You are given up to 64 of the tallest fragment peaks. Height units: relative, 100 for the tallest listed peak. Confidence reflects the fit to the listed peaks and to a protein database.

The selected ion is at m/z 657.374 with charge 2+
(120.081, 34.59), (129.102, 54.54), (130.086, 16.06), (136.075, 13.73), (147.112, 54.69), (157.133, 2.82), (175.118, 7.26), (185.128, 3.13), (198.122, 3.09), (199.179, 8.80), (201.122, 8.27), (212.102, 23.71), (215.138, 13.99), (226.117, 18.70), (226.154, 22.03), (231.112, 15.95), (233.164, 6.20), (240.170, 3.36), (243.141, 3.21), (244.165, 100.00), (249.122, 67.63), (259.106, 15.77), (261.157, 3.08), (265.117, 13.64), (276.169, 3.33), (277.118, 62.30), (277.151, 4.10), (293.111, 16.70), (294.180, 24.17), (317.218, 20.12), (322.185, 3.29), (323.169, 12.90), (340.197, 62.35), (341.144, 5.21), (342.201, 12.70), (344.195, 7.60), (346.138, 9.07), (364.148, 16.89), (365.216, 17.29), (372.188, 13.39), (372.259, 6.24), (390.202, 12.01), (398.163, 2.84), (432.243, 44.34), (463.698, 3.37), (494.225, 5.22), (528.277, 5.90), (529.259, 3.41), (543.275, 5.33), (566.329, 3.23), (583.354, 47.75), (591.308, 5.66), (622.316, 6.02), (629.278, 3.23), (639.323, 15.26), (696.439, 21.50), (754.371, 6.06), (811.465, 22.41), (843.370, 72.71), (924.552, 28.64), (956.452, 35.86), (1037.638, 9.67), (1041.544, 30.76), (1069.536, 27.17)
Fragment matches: 120.08 is immonium F, 129.10 is y1-H2O+, 130.09 is y1-NH3+, 147.11 is y1+, 212.10 is PN internal, 226.15 is y2-H2O+, 233.16 is FI-CO internal, 244.17 is y2+, 249.12 is a2+, 259.11 is b2-H2O+, 261.16 is FI internal, 277.12 is b2+, 340.20 is PNK internal, 342.20 is ILD internal, 372.19 is b3-H2O+, 372.26 is y3+, 390.20 is b3+, 566.33 is y5-NH3+, 583.35 is y5+, 696.44 is y6+, 811.47 is y7+, 924.55 is y8+, 1037.64 is y9+
Possible peptides: {"EFILDIPNKPK": "very strong"}
Modifications: none; Chemical formula: C62H100N14O17; Theoretical neutral mass: 1312.7391 Da; Intensity explained: 57%; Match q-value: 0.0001; Protein's organism: Mus musculus

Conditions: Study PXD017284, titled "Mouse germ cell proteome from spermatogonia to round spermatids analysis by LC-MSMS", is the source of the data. The analysed material came from Mus musculus. Experimental condition: material: male germ cells; fraction: fraction 3. The protease used was trypsin. Precursors were fragmented using HCD; instrument: Q Exactive HF.